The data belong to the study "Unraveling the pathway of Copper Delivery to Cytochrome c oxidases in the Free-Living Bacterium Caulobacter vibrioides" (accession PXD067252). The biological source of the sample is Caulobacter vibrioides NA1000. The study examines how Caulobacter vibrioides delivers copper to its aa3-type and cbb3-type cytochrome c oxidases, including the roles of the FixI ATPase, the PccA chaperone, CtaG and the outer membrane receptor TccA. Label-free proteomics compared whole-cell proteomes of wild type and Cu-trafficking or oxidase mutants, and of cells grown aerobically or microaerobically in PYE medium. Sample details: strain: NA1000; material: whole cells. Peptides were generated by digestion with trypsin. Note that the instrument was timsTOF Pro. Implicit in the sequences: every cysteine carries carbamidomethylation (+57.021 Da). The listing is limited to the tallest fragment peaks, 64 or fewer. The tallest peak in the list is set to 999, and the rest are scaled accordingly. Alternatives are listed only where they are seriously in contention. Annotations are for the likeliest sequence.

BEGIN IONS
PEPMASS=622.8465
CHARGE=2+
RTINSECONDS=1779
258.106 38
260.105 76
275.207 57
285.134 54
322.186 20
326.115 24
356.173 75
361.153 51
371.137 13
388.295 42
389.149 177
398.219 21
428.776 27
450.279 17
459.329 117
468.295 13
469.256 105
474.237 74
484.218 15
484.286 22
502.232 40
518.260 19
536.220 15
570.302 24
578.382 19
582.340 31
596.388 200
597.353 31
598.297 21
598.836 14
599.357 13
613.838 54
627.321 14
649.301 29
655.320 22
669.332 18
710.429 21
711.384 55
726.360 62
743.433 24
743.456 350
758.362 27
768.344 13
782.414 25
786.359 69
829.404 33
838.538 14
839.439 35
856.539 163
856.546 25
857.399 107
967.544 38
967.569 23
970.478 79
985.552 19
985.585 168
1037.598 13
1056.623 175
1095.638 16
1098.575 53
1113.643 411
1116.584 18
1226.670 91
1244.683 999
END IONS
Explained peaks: 260.105 b3, 275.207 y2, 285.134 int. FH, 322.186 int. HAL, 356.173 int. FHA, 361.153 a4, 371.137 b4-H2O, 388.295 y3, 389.149 b4, 398.219 int. IFH, 428.776 y7^2, 450.279 int. HALK, 459.329 y4, 469.256 int. IFHA, 474.237 a5, 484.218 b5-H2O, 484.286 y8-H2O^2, 502.232 b5, 596.388 y5, 613.838 precursor-H2O^2, 649.301 b6, 743.456 y6, 758.362 a7, 768.344 b7-H2O, 786.359 b7, 829.404 a8, 856.539 y7, 857.399 b8, 967.569 y8-H2O, 970.478 b9, 985.585 y8, 1056.623 y9, 1095.638 y10-H2O, 1098.575 b10, 1113.643 y10, 1244.683 precursor
Candidate peptides:
1) MGAEIFHALKK | confident
PTMs: none
Formula: C57H93N15O14S
Calculated monoisotopic mass: 1243.6747 Da
Mass error: +3.0 ppm
Explained intensity: 84%
Bond coverage: 10 of 10
Source protein: Enolase (eno, B8GW68)
Organism: Caulobacter vibrioides
Neutral mass: 1243.678 Da
Residues the ladder does not order: none